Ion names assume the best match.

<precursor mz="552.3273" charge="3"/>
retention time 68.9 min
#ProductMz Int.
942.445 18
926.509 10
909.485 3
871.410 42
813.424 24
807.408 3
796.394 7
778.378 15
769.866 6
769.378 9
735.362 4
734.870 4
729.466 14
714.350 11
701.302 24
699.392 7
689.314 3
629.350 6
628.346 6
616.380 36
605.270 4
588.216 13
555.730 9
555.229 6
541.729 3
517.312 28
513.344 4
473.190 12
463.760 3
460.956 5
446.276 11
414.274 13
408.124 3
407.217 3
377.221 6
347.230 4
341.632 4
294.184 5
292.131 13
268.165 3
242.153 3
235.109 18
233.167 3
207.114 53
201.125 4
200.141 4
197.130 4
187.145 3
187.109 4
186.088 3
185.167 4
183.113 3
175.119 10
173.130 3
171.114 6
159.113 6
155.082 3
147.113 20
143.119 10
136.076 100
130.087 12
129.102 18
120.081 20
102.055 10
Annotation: 175.12 [y1], 446.28 [y4], 517.31 [y5], 616.38 [y6], 729.47 [y7], 628.35 [b6], 813.42 [b8], 407.22 [b8^2], 926.51 [b9], 463.76 [b9^2], 796.39 [b8-17], 909.49 [b9-17], 242.15 [int. GLA]
Peptide candidates:
1) KNNTGLANILVATLGR, 0.99
PTMs: none
Elemental formula: C71H127N23O22
Theoretical neutral mass: 1653.9526 Da
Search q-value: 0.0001
From protein: Small ribosomal subunit protein mS27 (MRP13, P12686)
Taxon: Saccharomyces cerevisiae

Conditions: The biological source of the sample is Saccharomyces cerevisiae. The study screens AMPylated (and phosphorylated) proteins in yeast mitochondria from wild-type cells and cells lacking the SelO-family AMPylase Fmp40. Percoll-purified mitochondria from both strains were analysed label-free, alongside Trx3-myc pull-downs from both backgrounds. A role for Atp16 serine 29 modification in ATP synthase coupling was then tested with point mutants. Percoll-gradient purified mitochondria from YPGlyA-grown cells, guanidine lysis, acetone precipitation, tryptic digestion; Evosep One with Orbitrap Exploris 480, DDA positive mode; searches include phosphoadenosine (HKSTY) and phosphorylation variable modifications. The sample: material: mitochondria; genotype: fmp40 deletion; method: Orbitrap Exploris 480, DDA positive mode. The peptides come from proteins digested with trypsin. Fragment ions were generated by HCD.